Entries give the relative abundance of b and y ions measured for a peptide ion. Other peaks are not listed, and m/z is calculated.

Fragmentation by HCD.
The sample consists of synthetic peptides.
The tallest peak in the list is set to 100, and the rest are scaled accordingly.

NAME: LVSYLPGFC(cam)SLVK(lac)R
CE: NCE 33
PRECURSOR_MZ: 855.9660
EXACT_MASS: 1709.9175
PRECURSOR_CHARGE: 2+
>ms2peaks
175.119		67 y1
213.160		100 b2
300.192		62 b3
375.235		17 y2
463.255		27 b4
474.303		17 y3
587.388		10 y4
674.420		28 y5
1038.540		26 y8

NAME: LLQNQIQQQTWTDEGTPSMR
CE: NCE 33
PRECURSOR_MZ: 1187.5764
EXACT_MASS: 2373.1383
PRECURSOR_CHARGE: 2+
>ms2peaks
175.119		28 y1
227.175		15 b2
306.159		8 y2
355.234		23 b3
393.191		5 y3
469.277		22 b4
490.244		100 y4
591.292		13 y5
597.336		33 b5
648.313		49 y6
710.420		9 b6
777.356		65 y7
838.478		4 b7
892.383		24 y8
966.537		3 b8
993.431		45 y9
1179.510		48 y10
1280.558		48 y11
1408.616		27 y12
1536.675		38 y13
1664.733		48 y14
1777.817		14 y15

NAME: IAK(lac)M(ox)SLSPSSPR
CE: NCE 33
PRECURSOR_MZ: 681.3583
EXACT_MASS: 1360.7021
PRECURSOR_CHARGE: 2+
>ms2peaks
175.119		40 y1
185.128		17 b2
272.172		18 y2
359.204		19 y3
385.245		59 b3
543.289		76 y5
589.298		18 y10++
630.321		77 y6
743.405		22 y7
830.437		100 y8
977.472		43 y9
1248.625		11 y11

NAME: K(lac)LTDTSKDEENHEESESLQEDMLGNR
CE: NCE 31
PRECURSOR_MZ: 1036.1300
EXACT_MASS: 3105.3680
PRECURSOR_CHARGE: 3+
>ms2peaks
175.119		22 y1
289.162		5 y2
314.207		72 b2
346.183		22 y3
415.255		40 b3
459.267		23 y4
530.282		34 b4
590.308		45 y5
610.288		3 b10++
631.330		11 b5
705.335		8 y6
718.362		12 b6
735.839		26 b12++
800.360		47 b13++
834.377		32 y7
846.457		2 b7
864.882		34 b14++
887.389		7 y15++
908.398		18 b15++
944.411		31 y16++
961.484		7 b8
962.436		29 y8
972.919		33 b16++
1016.435		8 b17++
1072.977		16 b18++
1073.453		6 y18++
1075.520		21 y9
1090.526		11 b9
1130.967		11 y19++
1137.006		14 b19++
1162.552		33 y10
1219.569		11 b10
1238.530		3 y21++
1259.041		17 b21++
1289.054		13 y22++
1291.595		12 y11
1324.561		9 b22++
1333.612		9 b11
1346.567		12 y23++
1378.627		15 y12
1381.103		23 b23++
1397.091		100 y24++
1409.614		7 b24++
1453.633		29 y25++
1507.669		19 y13
1636.712		16 y14
1728.756		1 b14

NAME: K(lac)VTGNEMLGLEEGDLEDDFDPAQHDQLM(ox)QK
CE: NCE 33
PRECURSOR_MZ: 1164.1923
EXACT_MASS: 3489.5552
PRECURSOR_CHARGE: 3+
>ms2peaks
147.113		13 y1
201.123		14 b3++
275.171		12 y2
300.192		70 b2
401.239		63 b3
606.296		39 y10++
663.349		19 y5
701.346		15 b6
778.376		14 y6
915.435		43 y7
1211.584		100 y10
1588.706		17 y13